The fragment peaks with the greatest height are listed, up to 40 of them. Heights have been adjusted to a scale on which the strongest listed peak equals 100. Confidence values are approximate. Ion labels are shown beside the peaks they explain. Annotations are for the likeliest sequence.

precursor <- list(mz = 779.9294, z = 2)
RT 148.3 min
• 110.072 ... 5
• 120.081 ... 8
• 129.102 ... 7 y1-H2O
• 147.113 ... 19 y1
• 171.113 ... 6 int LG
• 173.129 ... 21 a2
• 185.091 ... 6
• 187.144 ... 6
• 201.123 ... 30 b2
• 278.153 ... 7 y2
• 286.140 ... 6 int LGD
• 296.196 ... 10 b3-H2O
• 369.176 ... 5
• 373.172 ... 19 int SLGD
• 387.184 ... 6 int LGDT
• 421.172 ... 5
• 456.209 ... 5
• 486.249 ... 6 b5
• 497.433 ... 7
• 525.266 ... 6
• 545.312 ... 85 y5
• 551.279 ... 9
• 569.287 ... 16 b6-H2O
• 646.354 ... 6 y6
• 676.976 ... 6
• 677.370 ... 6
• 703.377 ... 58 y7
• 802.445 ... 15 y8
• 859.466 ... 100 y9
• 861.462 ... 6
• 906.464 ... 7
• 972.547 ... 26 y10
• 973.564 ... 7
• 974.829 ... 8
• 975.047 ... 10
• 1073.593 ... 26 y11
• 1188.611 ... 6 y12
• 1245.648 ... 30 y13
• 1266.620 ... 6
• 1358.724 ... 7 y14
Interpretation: ISLGDTIGVGTPGIMK
Confidence: almost certain
Modified residues: none
Calculated monoisotopic mass: 1557.8436 Da
Precursor error: +0.4 ppm
Explained intensity: 81%
Protein match: Hydroxymethylglutaryl-CoA lyase, mitochondrial (HMGCL, P35914)
Location: 200-215
Observed mass: 1557.844 Da

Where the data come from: The analysed material came from Homo sapiens. Recorded for this sample: method: Q Exactive, LC-MS/MS. Fragmentation mode: HCD.